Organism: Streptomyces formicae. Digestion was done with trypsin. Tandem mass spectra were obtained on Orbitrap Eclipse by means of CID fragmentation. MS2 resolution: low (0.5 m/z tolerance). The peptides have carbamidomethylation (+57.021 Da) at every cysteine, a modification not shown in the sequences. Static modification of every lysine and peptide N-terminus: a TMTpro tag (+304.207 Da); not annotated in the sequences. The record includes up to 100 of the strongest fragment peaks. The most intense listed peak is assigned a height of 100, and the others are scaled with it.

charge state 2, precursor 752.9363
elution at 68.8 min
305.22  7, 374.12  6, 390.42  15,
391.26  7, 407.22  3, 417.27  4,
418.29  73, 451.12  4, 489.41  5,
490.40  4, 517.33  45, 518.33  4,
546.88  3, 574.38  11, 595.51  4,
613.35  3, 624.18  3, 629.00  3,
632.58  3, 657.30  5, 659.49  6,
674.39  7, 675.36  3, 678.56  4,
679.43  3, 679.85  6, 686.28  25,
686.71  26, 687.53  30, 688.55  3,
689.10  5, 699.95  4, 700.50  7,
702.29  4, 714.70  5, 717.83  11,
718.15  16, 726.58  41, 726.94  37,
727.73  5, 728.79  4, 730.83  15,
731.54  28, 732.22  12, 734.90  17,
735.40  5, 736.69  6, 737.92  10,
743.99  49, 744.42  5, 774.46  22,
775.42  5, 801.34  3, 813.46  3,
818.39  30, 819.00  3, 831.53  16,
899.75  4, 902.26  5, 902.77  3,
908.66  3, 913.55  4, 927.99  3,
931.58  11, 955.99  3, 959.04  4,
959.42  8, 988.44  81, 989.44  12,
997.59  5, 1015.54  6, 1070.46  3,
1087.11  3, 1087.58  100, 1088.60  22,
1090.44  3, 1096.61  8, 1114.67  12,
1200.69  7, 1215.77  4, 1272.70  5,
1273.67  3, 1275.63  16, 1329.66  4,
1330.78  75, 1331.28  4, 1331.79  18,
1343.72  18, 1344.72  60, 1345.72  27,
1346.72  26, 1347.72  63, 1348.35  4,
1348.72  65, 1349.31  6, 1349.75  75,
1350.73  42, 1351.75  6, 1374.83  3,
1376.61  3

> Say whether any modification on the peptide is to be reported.
No, nothing to report.

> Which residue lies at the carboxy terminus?
Arginine, i.e. R.

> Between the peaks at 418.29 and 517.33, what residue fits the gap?
The gap equals 99.04 and corresponds to valine (V), which has a residue mass of 99.07.

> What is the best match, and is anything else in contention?
LVGLSGPSVTDR
Probability correct: 0.99
Next best: none close

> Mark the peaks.
374.12 -> y3-NH3 | 390.42 -> a1 | 418.29 -> b1 | 489.41 -> a2 | 517.33 -> b2 | 518.33 -> b2 M+1 | 574.38 -> b3 | 657.30 -> y6-NH3 | 659.49 -> a4 | 674.39 -> y6 | 675.36 -> y6 M+1 | 687.53 -> b4 | 688.55 -> b4 M+1 | 731.54 -> y7 | 743.99 -> precursor-H2O²⁺ | 774.46 -> b5 | 775.42 -> b5 M+1 | 801.34 -> y8-NH3 | 813.46 -> b6-H2O | 818.39 -> y8 | 831.53 -> b6 | 913.55 -> y9-H2O | 931.58 -> y9 | 988.44 -> y10 | 989.44 -> y10 M+1 | 997.59 -> b8-H2O | 1015.54 -> b8 | 1087.58 -> y11 | 1088.60 -> y11 M+1 | 1096.61 -> b9-H2O | 1114.67 -> b9 | 1215.77 -> b10 | 1330.78 -> b11

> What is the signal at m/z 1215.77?
For m/z 1215.77, the assignment is b10: the first 10 residues (LVGLSGPSVT), charge 1+.